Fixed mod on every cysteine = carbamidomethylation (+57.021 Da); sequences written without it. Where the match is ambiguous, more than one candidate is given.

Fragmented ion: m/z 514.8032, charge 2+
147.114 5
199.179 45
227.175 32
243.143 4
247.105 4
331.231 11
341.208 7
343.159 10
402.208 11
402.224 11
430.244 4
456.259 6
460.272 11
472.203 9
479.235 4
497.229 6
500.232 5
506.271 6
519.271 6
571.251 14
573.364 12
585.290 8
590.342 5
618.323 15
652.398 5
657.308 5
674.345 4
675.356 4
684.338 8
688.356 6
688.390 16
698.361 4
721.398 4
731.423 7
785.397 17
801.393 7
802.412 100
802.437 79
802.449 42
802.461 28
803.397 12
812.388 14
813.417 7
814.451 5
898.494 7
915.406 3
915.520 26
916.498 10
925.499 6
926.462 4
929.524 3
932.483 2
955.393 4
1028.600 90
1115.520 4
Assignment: LLNDIEIAK
Estimated probability: 99%
Also possible: none found
Modified residues: none
Monoisotopic mass: 1027.5914 Da
Mass error: +0.5 ppm
Backbone bonds with an ion: 7 of 8
Protein: Flotillin (D915_009836, A0A4E0QWI1)
Position in protein: 206-214
Protein's organism: Fasciola hepatica
Order not fixed by the main ion series: I7-A8
Ions assigned:
| m/z | ion |
|---|---|
| 1028.600 | parent |
| 802.437 | y7 |
| 199.179 | a2 |
| 227.175 | b2 |
| 915.520 | y8 |
| 785.397 | y7-17 |
| 688.390 | y6 |
| 573.364 | y5 |
| 331.231 | y3 |
| 460.272 | y4 |
| 343.159 | int. LND |
| 472.203 | int. NDIE |
| 898.494 | y8-17 |
| 147.114 | y1 |
| 698.361 | b6 |

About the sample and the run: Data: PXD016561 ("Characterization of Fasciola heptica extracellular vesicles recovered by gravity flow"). The sample was prepared from Fasciola hepatica. Recorded for this sample: material: extracellular vesicles from excretory-secretory products; time: adult stage, 5 h culture; extract: gravity flow dialysis isolation. The enzyme used for digestion was trypsin.